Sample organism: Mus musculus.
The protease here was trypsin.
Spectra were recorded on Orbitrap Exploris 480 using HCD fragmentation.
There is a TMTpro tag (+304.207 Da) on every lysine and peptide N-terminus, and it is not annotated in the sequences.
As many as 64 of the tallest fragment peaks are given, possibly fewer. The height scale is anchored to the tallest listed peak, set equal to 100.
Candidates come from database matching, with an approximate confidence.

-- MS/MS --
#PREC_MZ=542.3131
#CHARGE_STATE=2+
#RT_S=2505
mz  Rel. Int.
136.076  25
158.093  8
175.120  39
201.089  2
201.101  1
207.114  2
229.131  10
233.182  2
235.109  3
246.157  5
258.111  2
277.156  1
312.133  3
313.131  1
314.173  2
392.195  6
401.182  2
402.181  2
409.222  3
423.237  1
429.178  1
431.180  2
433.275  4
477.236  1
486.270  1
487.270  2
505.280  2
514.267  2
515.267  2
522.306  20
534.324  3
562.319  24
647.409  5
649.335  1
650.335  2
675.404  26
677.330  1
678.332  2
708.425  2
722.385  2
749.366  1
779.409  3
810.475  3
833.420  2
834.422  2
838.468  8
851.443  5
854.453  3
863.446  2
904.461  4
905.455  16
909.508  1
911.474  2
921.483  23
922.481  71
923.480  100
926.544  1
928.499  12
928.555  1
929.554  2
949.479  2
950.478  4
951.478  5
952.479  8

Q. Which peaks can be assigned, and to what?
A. {"y1": 175.120, "y2": 246.157, "y3": 409.222, "y4": 522.306, "y6": 722.385, "b2": 433.275, "b3": 562.319, "b4": 675.404, "b5": 838.468, "b6": 909.508, "y1-NH3": 158.093, "y2-NH3": 229.131, "y3-NH3": 392.195, "y4-NH3": 505.280, "a3": 534.324, "a4": 647.409, "a5": 810.475, "AEL internal": 314.173, "AELY internal": 477.236, "Y immonium": 136.076}

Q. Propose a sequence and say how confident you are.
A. GAELYAR
P(correct): 99%

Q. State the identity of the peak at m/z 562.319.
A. The ion b3 gives the peak at m/z 562.319; it corresponds to the first 3 residues (GAE), charge 1+.

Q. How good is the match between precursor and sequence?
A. By calculation the m/z is 542.3095, which means an error of +6.6 ppm.

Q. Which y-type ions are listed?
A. y1, y2, y3, y4 and y6.

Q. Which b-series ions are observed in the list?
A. b2, b3, b4, b5 and b6.